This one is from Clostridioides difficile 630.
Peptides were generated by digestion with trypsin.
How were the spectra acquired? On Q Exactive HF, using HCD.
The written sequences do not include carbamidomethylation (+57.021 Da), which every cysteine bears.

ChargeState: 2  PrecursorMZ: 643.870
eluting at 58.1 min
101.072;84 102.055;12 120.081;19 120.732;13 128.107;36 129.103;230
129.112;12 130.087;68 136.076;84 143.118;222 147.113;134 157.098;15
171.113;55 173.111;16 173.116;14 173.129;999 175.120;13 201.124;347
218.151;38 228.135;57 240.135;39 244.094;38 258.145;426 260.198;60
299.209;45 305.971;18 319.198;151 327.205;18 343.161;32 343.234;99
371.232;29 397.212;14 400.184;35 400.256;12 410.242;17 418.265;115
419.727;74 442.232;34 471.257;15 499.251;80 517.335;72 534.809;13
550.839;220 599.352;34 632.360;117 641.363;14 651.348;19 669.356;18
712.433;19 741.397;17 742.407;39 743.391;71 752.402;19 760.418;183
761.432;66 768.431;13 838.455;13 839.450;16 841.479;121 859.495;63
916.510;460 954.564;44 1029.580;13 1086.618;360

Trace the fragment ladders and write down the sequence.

The precursor, m/z 643.870 with charge state 2+, has neutral mass 1285.725 Da.

From a start of water plus a proton (19.018), the y ions read from the C-terminal end:
y1 147.113: +128.095 = K
y2 218.151: +71.038 = A
y3 319.198: +101.047 = T
y4 418.265: +99.067 = V
y5 517.335: +99.070 = V
y6 632.360: +115.025 = D
y7 760.418: +128.058 = Q
y8 859.495: +99.077 = V
y9 916.510: +57.015 = G
y11 1086.618: +170.108 = a gap (could be A + V, or G + L/I, in either order)
Subtract the last y ion from the whole peptide (MH+): 200.11 = a gap (could be L/I + S, or T + V, in either order)

b series, read from the N-terminus, starting from a proton (1.007):
b2 201.124: +200.117 = a gap (could be L/I + S, or T + V, in either order)
b3 258.145: +57.021 = G
b4 371.232: +113.087 = L/I

Result: [gap 200.117]GLGVQDVVTAK, incomplete where a mass is shown. L is written for L/I.

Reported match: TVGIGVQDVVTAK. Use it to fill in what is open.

- TV: calculated 200.116, observed 200.117
Total: 1285.724 Da calculated, 1285.725 Da from the precursor.

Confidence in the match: 0.99
Peak annotations:
Imm-Q: 101.072
y1-H2O: 129.103
y1-NH3: 130.087
internal GI-CO: 143.118
y1: 147.113
internal VG: 157.098
internal GI: 171.113
a2: 173.129
b2: 201.124
y2: 218.151
internal VQ: 228.135
b3-H2O: 240.135
internal QD: 244.094
b3: 258.145
y3: 319.198
internal VGIG: 327.205
internal VQD: 343.161
a4: 343.234
b4: 371.232
internal GVQD: 400.184
y4-H2O: 400.256
b5-H2O: 410.242
y4: 418.265
internal VQDV: 442.232
y5: 517.335
y11-H2O 2+: 534.809
y6: 632.360
y7-H2O: 742.407
y7-NH3: 743.391
b8-H2O: 752.402
y7: 760.418
y8-H2O: 841.479
y8: 859.495
y9: 916.510
y11: 1086.618